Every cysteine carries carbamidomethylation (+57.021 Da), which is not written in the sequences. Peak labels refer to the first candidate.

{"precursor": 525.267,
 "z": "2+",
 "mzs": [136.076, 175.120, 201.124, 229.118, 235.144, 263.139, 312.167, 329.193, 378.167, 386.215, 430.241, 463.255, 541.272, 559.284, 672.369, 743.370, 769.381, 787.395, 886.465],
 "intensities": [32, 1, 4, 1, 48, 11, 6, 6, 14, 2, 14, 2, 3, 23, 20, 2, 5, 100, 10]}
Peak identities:
136.076	imm(Y)
175.120	y1
201.124	internal-DI-CO
229.118	internal-DI
235.144	a2
263.139	b2
312.167	y3-NH3
329.193	y3
378.167	b3
430.241	y4
541.272	y5-H2O
559.284	y5
672.369	y6
769.381	y7-H2O
787.395	y7
886.465	y8
Match: YVDIETPGR
Est. probability: 0.99
Lower-ranked matches: none found
Mods: none
Share of listed intensity explained: 98%
Measured neutral mass: 1048.519 Da
Residues whose order the peaks leave open: P7-G8

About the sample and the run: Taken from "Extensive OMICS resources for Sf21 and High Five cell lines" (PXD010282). The study's record names Spodoptera frugiperda and Trichoplusia ni. Recorded for this sample: strain: High Five; material: cells; extract: tryptic peptides, high pH reversed-phase prefractionated; method: MaxQuant Andromeda peak list, HCD FTMS. Proteins were cut into peptides with trypsin. Where isotope peaks gave a fragment's charge, it was converted to its singly charged m/z.